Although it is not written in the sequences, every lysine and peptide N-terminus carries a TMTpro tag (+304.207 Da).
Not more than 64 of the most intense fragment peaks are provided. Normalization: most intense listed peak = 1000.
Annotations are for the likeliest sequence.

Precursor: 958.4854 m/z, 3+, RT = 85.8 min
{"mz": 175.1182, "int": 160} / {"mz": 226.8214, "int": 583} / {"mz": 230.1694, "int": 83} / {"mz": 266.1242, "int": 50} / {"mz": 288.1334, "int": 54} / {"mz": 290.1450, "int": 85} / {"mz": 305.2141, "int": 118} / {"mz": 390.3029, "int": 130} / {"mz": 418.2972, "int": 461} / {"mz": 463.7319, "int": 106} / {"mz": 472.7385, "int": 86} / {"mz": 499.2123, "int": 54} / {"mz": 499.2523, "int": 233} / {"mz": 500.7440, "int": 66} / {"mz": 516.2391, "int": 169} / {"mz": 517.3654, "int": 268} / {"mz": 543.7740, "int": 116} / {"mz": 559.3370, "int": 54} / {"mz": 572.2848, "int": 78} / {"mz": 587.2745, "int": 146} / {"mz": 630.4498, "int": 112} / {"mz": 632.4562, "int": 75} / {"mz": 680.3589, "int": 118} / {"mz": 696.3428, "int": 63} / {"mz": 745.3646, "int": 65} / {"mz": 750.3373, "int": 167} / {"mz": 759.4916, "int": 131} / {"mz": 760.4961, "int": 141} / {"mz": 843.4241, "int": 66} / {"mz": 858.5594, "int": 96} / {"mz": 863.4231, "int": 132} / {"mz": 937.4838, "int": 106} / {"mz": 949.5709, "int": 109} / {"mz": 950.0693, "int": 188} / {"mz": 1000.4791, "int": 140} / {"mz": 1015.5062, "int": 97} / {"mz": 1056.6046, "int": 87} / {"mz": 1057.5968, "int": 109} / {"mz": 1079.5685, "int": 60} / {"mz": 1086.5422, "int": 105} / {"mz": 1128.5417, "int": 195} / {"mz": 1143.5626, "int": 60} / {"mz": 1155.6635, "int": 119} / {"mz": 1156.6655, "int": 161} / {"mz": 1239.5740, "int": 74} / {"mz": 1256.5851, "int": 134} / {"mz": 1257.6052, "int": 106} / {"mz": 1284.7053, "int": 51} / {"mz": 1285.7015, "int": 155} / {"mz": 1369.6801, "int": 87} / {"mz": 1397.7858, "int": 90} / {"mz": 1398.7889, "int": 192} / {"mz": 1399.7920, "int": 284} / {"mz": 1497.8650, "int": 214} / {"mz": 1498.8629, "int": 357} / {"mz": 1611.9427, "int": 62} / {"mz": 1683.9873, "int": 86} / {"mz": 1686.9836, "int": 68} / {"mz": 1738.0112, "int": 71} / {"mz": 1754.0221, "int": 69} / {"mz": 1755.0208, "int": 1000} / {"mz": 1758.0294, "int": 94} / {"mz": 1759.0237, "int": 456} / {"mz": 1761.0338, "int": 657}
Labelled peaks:
- 175.1182: y1 +R
- 290.1450: y2 +D
- 516.2391: y4 +PE
- 587.2745: y5 +A
- 750.3373: y6 +Y
- 863.4231: y7 +L
- 1000.4791: y8 +H
- 500.7440: y8^2+
- 1128.5417: y10 +GA
- 1369.6801: y12 +LQ
- 680.3589: b3 +M[+15.9949]ID
- 843.4241: b4 +Y
- 1015.5062: b6 +TA
- 1086.5422: b7 +A
- 1143.5626: b8 +G
- 499.2123: y4-17
- 1239.5740: y11-17
- 1079.5685: b8-64
- 266.1242: int. GAH
- 305.2141: intact tag
First choice: M[+15.9949]IDYTAAGFTLLQGAHLYAPEDR
Est. probability: 0.99
Formula: C123[13C]7H198N30[15N]2O39S | Monoisotopic mass: 2872.4390 Da | Order taken from the database: M1-D3, T5-A6, F9-L11, L12-Q13, G14-A15, P20-E21

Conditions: Enzyme: trypsin. Instrument used: Orbitrap Fusion Lumos.